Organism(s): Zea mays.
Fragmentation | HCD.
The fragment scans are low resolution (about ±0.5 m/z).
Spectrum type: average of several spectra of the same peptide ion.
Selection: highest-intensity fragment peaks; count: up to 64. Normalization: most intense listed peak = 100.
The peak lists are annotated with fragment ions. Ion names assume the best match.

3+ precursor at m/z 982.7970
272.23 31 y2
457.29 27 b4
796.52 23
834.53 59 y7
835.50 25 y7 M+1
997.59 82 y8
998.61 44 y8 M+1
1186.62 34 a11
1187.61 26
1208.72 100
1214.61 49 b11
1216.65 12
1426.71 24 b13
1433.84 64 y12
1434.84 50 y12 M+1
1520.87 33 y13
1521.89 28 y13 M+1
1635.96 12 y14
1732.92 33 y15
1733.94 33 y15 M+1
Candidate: ARNDNSHGTNFPDSPEPIYGTQYLPR
Estimated confidence: high, 90%
PTMs: none | Formula: C128H188N38O43 | Calculated mass: 2945.3692 Da | Matched intensity: 80% | Cleavages seen: 8 of 25